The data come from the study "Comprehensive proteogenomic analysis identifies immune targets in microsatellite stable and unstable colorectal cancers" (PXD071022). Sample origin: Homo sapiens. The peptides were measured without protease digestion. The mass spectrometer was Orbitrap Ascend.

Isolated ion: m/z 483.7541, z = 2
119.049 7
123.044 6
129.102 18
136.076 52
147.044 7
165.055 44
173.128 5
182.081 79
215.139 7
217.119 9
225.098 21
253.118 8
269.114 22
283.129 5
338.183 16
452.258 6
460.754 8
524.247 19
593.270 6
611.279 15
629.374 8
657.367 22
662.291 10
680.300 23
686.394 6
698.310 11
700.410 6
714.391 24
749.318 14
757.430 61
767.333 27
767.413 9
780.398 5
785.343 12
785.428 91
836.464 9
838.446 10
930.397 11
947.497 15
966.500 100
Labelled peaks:
| m/z | ion |
|---|---|
| 182.081 | y1 +Y |
| 253.118 | y2 +A |
| 657.367 | b6 |
| 714.391 | b7 +G |
| 785.428 | b8 +A |
| 767.413 | b8-H2O |
| 629.374 | a6 |
| 686.394 | a7 |
| 757.430 | a8 |
| 966.500 | prec |
| 136.076 | imm. Y |
Suggested sequence: GKRDSLGAY
Chance of being right: 90%
Error: +0.6 ppm | Share of listed intensity explained: 55% | Bond coverage: 3 of 8 | Protein's organism: Homo sapiens | Measured neutral mass: 965.494 Da | Order not fixed by the main ion series: G1-L6
Probably co-isolated: SHLGESSSY/2 at m/z 483.71, with b2 225.098, y2 269.114, b3 338.183, b5 524.247, b6 611.279, b7 698.310, b8 785.343